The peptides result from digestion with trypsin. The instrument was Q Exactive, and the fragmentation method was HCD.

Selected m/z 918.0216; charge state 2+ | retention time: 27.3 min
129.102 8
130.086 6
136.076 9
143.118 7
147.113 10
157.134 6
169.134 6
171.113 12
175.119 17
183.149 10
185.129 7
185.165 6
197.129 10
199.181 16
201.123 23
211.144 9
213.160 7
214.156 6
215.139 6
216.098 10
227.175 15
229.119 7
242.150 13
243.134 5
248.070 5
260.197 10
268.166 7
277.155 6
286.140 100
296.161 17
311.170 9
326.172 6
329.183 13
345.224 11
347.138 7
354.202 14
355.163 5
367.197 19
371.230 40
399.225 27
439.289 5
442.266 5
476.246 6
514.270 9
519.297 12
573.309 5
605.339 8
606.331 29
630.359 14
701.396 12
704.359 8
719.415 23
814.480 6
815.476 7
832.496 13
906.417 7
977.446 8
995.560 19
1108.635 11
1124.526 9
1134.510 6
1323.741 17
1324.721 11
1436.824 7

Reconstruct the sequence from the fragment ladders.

The precursor appears at m/z 918.0216 with charge 2+; its neutral mass is 1834.029 Da.

y series, read from the C-terminus, starting from water plus a proton (19.018):
y1 147.113: +128.095 = K
y2 260.197: +113.084 = L/I
y4 519.297: +259.100 = possibly C(+57.02) + V, or M + Q
y5 606.331: +87.034 = S
y6 719.415: +113.084 = L/I
y7 832.496: +113.081 = L/I
y8 995.560: +163.064 = Y
y9 1108.635: +113.075 = L/I
y11 1323.741: +215.106 = possibly N + T, or Q + S
y12 1436.824: +113.083 = L/I
From the final y ion to the whole peptide (MH+): 398.21 = residues not identified by this step

b series | from N-terminus | start H+ (1.007):
b2 171.113: +170.106 = possibly A + V, or G + L/I
b3 286.140: +115.027 = D
b4 399.225: +113.085 = L/I

Combined: (170.106 Da)DLL(215.106 Da)LYLLS(259.100 Da)LK. These steps give only the mass of each gap. L = Leu or Ile.

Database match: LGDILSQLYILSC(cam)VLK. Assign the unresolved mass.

- LG: calculated 170.106, observed 170.106
- SQ: calculated 215.091, observed 215.106
- C(cam)V: calculated 259.099, observed 259.100
Whole peptide: calculated 1834.027 Da, measured 1834.029.

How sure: high
What each peak is:
| m/z | ion |
|---|---|
| 147.113 | y1 +K |
| 260.197 | y2 +L |
| 519.297 | y4 +C(cam)V |
| 606.331 | y5 +S |
| 719.415 | y6 +L |
| 832.496 | y7 +I |
| 995.560 | y8 +Y |
| 1108.635 | y9 +L |
| 1323.741 | y11 +SQ |
| 1436.824 | y12 +L |
| 171.113 | b2 +LG |
| 286.140 | b3 +D |
| 399.225 | b4 +I |
| 129.102 | y1-H2O |
| 130.086 | y1-NH3 |
| 701.396 | y6-H2O |
| 814.480 | y7-H2O |
| 815.476 | y7-NH3 |
| 143.118 | a2 |
| 371.230 | a4 |
| 185.165 | internal-VL-CO |
| 199.181 | internal-IL-CO |
| 201.123 | internal-LS |
| 213.160 | internal-VL |
| 214.156 | internal-QL-CO |
| 216.098 | internal-SQ |
| 227.175 | internal-IL |
| 229.119 | internal-DI |
| 242.150 | internal-QL |
| 248.070 | internal-SC(cam) |
| 277.155 | internal-LY |
| 311.170 | internal-LSQ-H2O |
| 329.183 | internal-LSQ |
| 347.138 | internal-SC(cam)V |
| 442.266 | internal-ILSQ |
| 136.076 | imm Y |